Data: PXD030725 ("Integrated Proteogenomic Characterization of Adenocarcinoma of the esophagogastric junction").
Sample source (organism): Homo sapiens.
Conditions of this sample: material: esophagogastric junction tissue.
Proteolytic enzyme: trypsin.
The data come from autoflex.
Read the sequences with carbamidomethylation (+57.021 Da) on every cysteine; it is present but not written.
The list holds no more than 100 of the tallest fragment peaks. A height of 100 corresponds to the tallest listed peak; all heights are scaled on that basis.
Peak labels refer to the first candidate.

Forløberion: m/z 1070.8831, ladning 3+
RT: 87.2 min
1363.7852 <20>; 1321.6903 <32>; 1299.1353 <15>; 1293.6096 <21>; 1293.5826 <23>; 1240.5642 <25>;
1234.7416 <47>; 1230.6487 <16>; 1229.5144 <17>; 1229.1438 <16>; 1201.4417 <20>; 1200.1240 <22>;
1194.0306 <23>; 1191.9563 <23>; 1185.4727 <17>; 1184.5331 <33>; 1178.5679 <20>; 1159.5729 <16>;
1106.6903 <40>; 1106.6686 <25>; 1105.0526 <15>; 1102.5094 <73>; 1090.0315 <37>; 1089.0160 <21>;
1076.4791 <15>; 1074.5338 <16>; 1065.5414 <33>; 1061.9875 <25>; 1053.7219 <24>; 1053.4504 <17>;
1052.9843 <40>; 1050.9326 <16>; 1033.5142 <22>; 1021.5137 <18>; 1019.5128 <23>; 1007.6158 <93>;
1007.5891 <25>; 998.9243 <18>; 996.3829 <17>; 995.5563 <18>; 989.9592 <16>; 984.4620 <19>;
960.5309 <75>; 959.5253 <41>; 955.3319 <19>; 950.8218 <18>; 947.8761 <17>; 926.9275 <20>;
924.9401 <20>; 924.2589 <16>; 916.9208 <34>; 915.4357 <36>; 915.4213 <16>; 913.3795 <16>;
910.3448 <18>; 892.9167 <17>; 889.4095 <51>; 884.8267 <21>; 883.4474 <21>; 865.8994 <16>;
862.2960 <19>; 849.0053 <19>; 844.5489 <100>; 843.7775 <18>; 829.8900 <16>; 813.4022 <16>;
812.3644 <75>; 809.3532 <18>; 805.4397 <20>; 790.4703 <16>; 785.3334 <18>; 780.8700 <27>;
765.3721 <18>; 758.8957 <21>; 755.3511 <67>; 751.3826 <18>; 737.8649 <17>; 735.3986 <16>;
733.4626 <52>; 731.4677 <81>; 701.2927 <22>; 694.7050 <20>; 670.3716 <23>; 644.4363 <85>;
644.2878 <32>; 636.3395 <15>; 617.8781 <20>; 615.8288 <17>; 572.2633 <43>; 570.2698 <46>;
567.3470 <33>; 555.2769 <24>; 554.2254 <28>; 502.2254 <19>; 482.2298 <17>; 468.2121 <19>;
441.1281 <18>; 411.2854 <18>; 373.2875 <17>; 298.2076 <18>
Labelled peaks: y3 at 373.2875 | internal-PAVDTA at 555.2769 | b7 at 570.2698 | y11++ at 617.8781 | y6 at 644.4363 | y7 at 731.4677 | b9 at 755.3511 | b10 at 812.3644 | y8 at 844.5489 | y18++ at 959.5253 | y9 at 1007.6158 | y10 at 1106.6903 | y23++ at 1200.1240 | y11 at 1234.7416 | b15 at 1293.5826 | y12 at 1363.7852
Putative IDs:
1. GGGMPGLGQGPPTDAPAVDTAEQVYISSLALLK, fairly confident
PTMs: none
Molecular formula: C141H228N36O47S
Monoisotopic mass: 3209.6278 Da
Error: -0.1 ppm
Explained intensity: 29%
Bonds covered: 12 of 32
Source protein: 26S proteasome non-ATPase regulatory subunit 14 (PSMD14, O00487)
Location: 8-40
Observed mass: 3209.627 Da
Termini: one end was not made by the enzyme
Residues whose order the peaks leave open: G1-L7, G8-Q9, P11-A15, P16-A21, S28-A30, L31-K33